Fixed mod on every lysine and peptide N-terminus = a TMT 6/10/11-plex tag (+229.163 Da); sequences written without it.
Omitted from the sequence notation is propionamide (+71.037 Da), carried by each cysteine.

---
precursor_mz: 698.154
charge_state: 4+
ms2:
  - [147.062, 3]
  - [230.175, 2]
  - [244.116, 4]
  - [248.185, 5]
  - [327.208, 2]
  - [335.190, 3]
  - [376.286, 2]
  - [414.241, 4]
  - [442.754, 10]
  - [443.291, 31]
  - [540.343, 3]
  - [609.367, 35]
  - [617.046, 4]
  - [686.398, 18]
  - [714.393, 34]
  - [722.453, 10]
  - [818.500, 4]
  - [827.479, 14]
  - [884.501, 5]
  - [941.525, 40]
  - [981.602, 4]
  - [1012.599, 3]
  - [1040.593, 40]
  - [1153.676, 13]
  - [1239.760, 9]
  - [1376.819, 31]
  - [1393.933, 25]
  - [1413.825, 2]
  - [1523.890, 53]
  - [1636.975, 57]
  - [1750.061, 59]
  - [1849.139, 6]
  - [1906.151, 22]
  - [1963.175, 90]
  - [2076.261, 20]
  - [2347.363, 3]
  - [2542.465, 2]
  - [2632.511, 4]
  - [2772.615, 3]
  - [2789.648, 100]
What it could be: unknown

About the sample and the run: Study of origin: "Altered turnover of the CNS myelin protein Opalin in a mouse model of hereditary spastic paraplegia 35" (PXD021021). Species: Mus musculus. Recorded for this sample: material: brain myelin; mixed conditions: wild type and FA2H knockout at 6, 13 and 17 months. The proteins underwent trypsin digestion. MS instrument: LTQ Orbitrap Velos. Charge deconvolution was applied to those fragments whose charge was readable.